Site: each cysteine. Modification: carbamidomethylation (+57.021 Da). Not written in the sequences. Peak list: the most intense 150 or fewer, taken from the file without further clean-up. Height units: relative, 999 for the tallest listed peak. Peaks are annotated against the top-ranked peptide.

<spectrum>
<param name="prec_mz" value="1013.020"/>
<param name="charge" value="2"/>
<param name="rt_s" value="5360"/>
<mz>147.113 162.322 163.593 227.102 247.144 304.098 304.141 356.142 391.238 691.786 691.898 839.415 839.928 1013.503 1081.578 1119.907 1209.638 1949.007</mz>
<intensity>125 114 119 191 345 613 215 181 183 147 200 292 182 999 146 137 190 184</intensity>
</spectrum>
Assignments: b2 at 247.144; y14 2+ at 839.415; y10 at 1209.638; y3 at 391.238; y1 at 147.113
ID: VFTPEELEAEIGRYPFK
Posterior probability: 90%
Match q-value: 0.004 | Residues whose order the peaks leave open: V1-F2, P4-L7, E8-Y14, P15-F16

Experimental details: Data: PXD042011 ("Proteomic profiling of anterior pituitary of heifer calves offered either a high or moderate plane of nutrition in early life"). The sample was taken from Bos taurus. The sample: material: anterior pituitary; time: 21 weeks of age. Proteolytic enzyme: trypsin. The peptide ions were fragmented by HCD; the mass spectrometer was Q Exactive HF.